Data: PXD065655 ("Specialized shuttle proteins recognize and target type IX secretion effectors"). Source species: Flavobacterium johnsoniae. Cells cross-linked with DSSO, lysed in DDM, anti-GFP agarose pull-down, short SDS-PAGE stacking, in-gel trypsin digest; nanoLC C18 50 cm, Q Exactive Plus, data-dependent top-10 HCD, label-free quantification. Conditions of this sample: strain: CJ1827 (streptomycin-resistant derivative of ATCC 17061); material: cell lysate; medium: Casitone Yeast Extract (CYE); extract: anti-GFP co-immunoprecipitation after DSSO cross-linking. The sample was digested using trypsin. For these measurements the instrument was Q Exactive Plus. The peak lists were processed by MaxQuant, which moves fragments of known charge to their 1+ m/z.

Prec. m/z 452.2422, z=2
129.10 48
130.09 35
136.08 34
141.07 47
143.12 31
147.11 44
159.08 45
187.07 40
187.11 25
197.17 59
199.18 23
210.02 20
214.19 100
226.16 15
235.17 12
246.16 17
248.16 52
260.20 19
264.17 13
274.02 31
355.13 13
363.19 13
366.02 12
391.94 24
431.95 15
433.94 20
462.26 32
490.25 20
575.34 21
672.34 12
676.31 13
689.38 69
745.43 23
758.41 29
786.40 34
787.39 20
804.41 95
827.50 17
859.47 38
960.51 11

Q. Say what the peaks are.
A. y(1)-H2O (129.10), y(1)-NH3 (130.09), y(1) (147.11), a(2) (187.11), y(2) (248.16), y(3) (363.19), y(4) (462.26), y(5) (575.34), y(6) (689.38), y(7)-H2O (786.40), y(7)-NH3 (787.39), y(7) (804.41)

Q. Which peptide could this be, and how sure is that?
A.
1. VS(+27.99)NLVDTK [90%]

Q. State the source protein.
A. Dipeptidyl-peptidase-4 (SAMN05444388_101522, A0A1M5GQZ5), residues 75 to 82.

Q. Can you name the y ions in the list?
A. y1, y2, y3, y4, y5, y6 and y7.

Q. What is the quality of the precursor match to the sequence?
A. Expected m/z 452.2427; deviation -1.2 ppm.